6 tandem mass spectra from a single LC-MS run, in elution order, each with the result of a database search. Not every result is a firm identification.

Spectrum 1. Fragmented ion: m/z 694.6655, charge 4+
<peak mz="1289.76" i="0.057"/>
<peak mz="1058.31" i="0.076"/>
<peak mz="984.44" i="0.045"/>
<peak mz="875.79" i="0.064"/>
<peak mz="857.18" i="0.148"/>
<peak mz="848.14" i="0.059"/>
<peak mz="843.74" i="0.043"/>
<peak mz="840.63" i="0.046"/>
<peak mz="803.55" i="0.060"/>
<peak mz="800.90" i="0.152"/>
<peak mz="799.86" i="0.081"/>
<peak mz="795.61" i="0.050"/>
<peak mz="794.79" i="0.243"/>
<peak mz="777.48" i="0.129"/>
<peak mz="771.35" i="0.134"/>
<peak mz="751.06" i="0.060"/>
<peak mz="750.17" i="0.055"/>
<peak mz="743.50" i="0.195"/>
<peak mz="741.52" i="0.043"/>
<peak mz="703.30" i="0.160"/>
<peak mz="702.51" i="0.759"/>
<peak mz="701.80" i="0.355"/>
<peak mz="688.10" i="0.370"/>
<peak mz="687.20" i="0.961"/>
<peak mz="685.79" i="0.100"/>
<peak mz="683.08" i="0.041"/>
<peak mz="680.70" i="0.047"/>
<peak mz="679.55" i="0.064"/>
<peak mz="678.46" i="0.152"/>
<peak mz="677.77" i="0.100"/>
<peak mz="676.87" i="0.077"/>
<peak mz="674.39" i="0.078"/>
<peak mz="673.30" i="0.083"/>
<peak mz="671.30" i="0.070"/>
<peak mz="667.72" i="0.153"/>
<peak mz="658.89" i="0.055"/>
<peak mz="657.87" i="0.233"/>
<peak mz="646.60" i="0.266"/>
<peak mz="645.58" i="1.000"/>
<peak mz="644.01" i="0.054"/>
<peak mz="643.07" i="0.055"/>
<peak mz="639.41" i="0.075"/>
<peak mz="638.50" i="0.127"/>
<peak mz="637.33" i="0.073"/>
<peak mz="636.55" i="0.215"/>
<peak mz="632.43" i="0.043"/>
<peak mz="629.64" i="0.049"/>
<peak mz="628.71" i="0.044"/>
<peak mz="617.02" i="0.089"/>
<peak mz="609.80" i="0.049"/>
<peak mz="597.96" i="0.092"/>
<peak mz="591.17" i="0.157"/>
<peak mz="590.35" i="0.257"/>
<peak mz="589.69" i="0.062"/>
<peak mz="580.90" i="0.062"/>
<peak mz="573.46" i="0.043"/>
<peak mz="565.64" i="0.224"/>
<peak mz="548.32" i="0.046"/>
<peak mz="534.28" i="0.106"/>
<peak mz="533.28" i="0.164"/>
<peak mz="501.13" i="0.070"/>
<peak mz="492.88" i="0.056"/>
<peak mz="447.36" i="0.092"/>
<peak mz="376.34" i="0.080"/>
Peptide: (tmt)-LRELFGTVSGIPPPPPPELTAK(tmt) selected as M+1 (secure)
Monoisotopic mass: 2773.6148 Da; Organism: Mus musculus; Precursor neutral mass: 2774.633 Da (M+1 peak)
Peak annotations:
- b10++, 645.58
- y11++, 687.20
- b11++, 701.80
- y12++, 743.50
- y10++, 638.50
- y2, 447.36
- b9++, 617.02
- y1, 376.34
- b10, 1289.76
- y7++, 492.88
- y3, 548.32
- b4, 741.52
- b8++, 573.46

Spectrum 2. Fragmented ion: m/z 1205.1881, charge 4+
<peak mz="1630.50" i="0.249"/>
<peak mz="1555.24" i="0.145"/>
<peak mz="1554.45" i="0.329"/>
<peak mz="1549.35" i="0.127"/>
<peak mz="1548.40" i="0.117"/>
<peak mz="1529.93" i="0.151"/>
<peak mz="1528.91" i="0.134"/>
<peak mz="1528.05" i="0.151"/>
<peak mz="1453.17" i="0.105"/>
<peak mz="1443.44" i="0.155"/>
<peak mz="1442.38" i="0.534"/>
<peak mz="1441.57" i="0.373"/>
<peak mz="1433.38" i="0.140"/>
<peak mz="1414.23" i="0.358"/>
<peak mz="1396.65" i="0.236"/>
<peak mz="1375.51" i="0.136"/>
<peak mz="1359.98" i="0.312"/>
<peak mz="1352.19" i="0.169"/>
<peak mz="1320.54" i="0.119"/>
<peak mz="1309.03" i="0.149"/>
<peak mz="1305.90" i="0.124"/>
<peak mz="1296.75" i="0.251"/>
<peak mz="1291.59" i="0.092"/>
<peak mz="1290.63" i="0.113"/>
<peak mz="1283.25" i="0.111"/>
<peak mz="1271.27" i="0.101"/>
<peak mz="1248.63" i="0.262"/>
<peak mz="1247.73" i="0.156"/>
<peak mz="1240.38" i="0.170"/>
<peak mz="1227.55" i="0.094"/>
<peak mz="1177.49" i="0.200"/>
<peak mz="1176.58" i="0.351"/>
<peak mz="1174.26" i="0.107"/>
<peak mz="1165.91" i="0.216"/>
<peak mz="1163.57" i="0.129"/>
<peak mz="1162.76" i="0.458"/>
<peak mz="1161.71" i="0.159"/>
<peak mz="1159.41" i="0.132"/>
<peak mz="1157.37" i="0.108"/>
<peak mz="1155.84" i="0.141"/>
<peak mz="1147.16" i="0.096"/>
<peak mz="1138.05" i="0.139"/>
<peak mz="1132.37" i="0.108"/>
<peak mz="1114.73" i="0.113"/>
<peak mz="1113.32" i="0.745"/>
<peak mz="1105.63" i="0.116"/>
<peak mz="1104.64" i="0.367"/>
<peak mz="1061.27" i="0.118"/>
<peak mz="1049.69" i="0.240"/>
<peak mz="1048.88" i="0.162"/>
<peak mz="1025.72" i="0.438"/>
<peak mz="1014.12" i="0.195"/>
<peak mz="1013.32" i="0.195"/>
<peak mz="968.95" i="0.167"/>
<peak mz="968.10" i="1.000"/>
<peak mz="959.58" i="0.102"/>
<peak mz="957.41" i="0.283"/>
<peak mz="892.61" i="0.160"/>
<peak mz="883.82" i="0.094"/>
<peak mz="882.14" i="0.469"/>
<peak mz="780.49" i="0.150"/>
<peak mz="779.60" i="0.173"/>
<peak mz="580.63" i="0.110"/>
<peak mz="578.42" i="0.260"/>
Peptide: (tmt)-K(tmt)QSK(tmt)PVTTPEEIAQVATISAN(deam)GDK(tmt)DIGNIISDAMK(tmt) selected as M+1 (probable)
Monoisotopic mass: 4815.6918 Da; Organism: Mus musculus; Precursor neutral mass: 4816.723 Da (M+1 peak)
Peak annotations:
- y14++, 968.10
- b14++, 1113.32
- y12++, 882.14
- b15++, 1162.76
- y15++, 1025.72
- b21++, 1441.57
- y17++, 1104.64
- b32+++, 1414.23
- b25+++, 1176.58
- b11++, 957.41
- b17++, 1248.63
- y3, 578.42
- y27++, 1630.50
- y23++, 1396.65
- b8++, 779.60
- b10++, 892.61
- b23++, 1528.05
- b29+++, 1309.03
- b20-H2O++ or b31+++, 1375.51
- y16++, 1061.27
- y10, 1290.63
- b4++, 580.63
- y24++, 1453.17
- b28+++, 1271.27
- y10 isotope, 1291.59

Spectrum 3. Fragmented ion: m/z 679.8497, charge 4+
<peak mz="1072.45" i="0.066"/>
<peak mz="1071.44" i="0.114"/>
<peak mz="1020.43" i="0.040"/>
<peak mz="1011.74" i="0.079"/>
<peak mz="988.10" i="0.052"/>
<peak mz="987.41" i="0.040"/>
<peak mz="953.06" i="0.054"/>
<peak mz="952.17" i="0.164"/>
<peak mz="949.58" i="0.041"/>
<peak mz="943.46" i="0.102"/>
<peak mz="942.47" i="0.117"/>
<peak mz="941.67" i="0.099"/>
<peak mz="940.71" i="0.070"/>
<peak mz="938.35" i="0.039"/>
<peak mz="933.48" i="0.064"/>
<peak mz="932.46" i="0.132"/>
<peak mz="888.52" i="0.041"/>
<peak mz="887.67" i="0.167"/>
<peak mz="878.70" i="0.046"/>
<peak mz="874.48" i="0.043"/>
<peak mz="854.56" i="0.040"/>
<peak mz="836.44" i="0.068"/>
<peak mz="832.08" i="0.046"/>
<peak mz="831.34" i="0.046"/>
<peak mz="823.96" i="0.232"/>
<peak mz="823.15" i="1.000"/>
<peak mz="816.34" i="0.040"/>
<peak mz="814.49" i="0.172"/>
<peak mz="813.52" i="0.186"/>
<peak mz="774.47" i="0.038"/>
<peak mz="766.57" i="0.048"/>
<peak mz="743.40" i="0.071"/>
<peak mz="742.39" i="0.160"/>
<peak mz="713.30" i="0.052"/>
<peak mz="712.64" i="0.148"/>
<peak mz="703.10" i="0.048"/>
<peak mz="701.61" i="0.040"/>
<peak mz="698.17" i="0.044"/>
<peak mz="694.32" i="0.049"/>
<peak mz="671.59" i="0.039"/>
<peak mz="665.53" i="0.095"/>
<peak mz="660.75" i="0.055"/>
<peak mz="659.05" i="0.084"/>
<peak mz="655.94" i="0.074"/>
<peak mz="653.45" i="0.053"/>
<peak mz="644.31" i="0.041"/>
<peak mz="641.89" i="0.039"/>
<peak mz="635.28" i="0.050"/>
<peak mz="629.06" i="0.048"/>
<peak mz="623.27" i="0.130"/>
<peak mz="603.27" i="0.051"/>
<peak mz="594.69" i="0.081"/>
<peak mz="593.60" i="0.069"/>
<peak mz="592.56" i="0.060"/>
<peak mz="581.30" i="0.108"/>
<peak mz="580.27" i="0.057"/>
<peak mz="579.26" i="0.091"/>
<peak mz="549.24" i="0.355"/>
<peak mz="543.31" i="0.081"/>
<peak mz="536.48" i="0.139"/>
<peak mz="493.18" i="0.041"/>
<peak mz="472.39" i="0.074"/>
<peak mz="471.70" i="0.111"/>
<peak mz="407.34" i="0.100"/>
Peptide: (tmt)-SYVYAEEPNIDIHNFLGTFTR selected as M+1 (secure)
Monoisotopic mass: 2714.3543 Da; Organism: Mus musculus; Precursor neutral mass: 2715.370 Da (M+1 peak)
Peak annotations:
- y14++, 823.15
- y14+++, 549.24
- b5, 813.52
- y15++, 887.67
- y16++, 952.17
- b4, 742.39
- b6, 942.47
- b7, 1071.44
- b6++, 471.70
- y5, 581.30
- b5++, 407.34
- b3, 579.26
- y17+++, 659.05
- b4 isotope, 743.40
- b7 isotope, 1072.45
- y10++, 603.27
- y6, 694.32
- y13++, 774.47

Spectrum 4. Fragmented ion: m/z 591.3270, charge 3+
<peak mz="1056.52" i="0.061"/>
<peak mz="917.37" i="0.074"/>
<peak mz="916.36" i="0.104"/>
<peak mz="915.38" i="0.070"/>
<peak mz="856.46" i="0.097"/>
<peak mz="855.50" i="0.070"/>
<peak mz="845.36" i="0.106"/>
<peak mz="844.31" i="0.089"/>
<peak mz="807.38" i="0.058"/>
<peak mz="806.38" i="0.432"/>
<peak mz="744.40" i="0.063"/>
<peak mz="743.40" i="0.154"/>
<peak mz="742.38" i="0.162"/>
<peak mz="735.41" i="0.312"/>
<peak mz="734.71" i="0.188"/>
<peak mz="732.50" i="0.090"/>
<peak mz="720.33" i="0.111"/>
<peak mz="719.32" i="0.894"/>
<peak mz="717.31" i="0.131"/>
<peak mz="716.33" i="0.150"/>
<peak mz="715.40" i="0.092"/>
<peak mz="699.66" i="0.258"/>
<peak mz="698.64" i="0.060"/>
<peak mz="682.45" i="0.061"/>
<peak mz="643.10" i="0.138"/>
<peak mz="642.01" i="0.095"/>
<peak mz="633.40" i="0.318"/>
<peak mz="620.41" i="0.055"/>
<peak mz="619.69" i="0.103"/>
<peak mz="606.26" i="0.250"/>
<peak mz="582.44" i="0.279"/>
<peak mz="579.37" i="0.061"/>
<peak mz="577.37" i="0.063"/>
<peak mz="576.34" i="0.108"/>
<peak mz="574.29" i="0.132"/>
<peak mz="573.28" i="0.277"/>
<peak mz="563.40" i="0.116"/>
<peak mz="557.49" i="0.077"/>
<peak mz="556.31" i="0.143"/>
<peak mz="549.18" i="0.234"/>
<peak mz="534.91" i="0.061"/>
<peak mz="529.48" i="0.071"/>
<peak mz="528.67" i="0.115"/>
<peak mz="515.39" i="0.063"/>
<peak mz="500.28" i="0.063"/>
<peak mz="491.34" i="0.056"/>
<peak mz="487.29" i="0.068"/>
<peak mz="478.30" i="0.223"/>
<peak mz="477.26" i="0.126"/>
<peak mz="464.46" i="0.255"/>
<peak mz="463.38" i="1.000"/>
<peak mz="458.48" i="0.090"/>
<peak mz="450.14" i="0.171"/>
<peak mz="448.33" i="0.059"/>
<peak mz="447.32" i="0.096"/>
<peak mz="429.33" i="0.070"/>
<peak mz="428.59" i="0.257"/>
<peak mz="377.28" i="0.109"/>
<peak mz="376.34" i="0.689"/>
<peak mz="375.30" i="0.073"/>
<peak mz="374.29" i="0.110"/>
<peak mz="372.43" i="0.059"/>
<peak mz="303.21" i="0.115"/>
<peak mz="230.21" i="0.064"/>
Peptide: (tmt)-N(deam)IVWIAEC(nem)IAQR selected as M+1 (favoured); or (tmt)-NIVWIAEC(nem)IAQR selected as M+2 (outside chance)
Organism: Mus musculus; Precursor neutral mass: 1770.959 Da (M+1 peak)
Peak annotations for the first candidate:
- b9++, 699.66
- b8++, 643.10
- b7++, 528.67
- y2, 303.21
- y3, 374.29
- b5, 856.46
- y5, 715.40
- y7++ or b2, 458.48
- y6, 844.31
- y7, 915.38
- y4, 487.29
- b7, 1056.52

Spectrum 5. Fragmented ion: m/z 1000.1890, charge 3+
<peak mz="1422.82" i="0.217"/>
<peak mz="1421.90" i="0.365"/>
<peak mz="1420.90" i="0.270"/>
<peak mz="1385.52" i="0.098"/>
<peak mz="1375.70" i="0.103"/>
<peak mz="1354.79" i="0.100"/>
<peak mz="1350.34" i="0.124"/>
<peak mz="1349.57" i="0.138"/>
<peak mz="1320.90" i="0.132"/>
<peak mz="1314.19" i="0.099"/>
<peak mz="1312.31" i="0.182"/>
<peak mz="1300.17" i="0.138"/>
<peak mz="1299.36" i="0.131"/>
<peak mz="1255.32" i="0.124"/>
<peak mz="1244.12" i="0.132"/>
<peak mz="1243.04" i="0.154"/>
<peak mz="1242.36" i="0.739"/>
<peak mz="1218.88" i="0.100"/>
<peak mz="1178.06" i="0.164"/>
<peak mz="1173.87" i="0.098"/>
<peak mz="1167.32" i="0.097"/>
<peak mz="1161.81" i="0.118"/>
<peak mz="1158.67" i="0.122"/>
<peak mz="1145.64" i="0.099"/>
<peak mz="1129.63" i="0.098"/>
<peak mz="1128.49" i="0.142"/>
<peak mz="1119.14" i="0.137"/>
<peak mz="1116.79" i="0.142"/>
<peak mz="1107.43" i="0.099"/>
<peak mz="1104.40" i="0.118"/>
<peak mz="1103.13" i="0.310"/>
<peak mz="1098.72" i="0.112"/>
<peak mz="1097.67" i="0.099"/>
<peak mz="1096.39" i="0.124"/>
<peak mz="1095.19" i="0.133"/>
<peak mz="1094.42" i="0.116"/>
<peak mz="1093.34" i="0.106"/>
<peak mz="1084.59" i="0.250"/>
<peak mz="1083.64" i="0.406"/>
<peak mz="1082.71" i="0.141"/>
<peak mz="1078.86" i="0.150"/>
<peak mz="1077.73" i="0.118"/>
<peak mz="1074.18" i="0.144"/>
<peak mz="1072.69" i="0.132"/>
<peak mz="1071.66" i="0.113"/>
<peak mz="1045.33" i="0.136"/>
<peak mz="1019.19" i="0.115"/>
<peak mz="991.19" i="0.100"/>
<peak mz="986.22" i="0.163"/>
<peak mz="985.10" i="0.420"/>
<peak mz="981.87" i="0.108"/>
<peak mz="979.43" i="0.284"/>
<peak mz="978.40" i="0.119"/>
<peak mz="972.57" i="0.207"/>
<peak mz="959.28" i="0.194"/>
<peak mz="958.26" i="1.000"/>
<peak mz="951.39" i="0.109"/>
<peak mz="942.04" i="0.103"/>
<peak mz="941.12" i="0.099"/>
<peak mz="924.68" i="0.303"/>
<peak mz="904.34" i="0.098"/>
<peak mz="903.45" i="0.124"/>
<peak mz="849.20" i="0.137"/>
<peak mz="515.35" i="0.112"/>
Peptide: unidentified
Precursor neutral mass: 2997.545 Da

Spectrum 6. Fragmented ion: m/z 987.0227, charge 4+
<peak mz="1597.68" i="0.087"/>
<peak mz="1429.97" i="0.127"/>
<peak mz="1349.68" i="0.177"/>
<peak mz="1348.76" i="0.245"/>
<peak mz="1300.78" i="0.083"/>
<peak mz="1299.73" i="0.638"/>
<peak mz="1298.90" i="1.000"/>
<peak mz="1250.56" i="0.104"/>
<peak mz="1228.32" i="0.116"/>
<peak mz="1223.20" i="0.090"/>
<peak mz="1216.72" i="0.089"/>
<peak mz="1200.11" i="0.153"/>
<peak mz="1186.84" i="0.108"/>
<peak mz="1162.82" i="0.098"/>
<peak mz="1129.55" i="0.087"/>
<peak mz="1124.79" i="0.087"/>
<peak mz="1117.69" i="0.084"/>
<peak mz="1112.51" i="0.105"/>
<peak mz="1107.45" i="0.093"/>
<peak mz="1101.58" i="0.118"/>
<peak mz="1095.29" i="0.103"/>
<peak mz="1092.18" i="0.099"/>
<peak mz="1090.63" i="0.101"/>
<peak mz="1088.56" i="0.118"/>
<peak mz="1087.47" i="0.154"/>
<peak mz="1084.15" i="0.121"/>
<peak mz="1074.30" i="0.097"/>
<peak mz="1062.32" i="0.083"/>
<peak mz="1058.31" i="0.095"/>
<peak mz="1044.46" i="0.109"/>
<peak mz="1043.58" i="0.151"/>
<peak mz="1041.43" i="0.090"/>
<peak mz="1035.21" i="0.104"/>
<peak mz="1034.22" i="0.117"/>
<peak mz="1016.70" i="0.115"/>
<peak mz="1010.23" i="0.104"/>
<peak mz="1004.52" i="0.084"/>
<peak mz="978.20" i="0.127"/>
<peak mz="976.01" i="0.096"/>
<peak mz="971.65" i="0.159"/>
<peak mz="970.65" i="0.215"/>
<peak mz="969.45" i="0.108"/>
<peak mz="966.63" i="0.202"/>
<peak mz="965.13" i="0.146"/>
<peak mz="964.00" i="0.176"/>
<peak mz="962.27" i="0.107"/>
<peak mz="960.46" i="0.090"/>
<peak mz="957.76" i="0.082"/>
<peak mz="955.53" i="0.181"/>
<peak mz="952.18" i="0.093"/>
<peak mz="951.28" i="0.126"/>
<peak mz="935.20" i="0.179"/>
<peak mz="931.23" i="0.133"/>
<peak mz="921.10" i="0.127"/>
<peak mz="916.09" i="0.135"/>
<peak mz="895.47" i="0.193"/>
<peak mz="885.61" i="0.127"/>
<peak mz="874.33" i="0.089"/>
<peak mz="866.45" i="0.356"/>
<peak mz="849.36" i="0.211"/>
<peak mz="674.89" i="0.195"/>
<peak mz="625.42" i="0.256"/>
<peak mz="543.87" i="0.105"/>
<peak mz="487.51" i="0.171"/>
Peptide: (tmt)-GSITSVQAIYVPADDLTDPAPATTFAHLDATTVLSR selected as M+1 (outside chance); or (tmt)-GSITSVQ(deam)AIYVPADDLTDPAPATTFAHLDATTVLSR (outside chance)
Precursor neutral mass: 3944.062 Da (M+1 peak)
Peak annotations for the first candidate:
- y25++, 1298.90
- y25+++, 866.45
- b11, 1348.76
- b8-H2O, 955.53
- y18++, 935.20
- b11 isotope, 1349.68
- y27++, 1429.97
- y10, 1112.51
- y24++, 1250.56

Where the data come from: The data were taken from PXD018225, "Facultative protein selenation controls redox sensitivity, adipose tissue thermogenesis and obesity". The biological material was derived from Mus musculus. Tissue homogenized with TCEP and iodoacetamide or NEM alkylation, LysC/trypsin digestion, C18 SPE; nanoLC C18 180 min gradient, data-dependent MS/MS on Orbitrap (Fusion/Velos), some experiments with TMT SPS-MS3 quantitation. The digestion used trypsin. Data were collected with CID fragmentation on LTQ Orbitrap Velos. Expect fragment mass errors of up to 0.5 m/z.